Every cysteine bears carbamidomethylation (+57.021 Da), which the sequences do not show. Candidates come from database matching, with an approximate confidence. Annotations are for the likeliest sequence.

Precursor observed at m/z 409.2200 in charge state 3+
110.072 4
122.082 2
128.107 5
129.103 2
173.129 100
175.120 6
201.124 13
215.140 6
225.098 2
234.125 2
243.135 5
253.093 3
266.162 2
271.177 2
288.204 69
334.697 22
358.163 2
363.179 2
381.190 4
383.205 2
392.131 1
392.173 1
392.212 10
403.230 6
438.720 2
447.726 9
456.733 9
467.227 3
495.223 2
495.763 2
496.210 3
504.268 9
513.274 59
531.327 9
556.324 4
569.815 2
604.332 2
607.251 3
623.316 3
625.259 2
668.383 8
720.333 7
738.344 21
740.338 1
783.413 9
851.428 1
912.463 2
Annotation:
a2: 173.129
y2: 288.204
y8 2+: 513.274
y5 2+: 334.697
b2: 201.124
y6 2+: 392.212
y6: 783.413
y4: 531.327
y7-H2O 2+: 447.726
y8-H2O 2+: 504.268
y7 2+: 456.733
y5: 668.383
LE-CO internal: 215.140
y3: 403.230
y1: 175.120
LE internal: 243.135
immonium H: 110.072
DHK internal: 381.190
DH internal: 253.093
LED internal: 358.163
LEDH internal: 495.223
y7: 912.463
y9 2+: 569.815
y6-H2O 2+: 383.205
y2-NH3: 271.177
HK internal: 266.162
DH-CO internal: 225.098
Peptide call: SILEDHKDLR
Est. probability: 0.90
Lower-ranked matches: none found
Modified residues: none
Calculated mass: 1224.6463 Da
Precursor error: -6.6 ppm
Bonds covered: 9 of 9
Neutral mass: 1224.638 Da

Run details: Species sampled: Homo sapiens. Proteins were proteolysed with trypsin. Tandem mass spectra were obtained by HCD.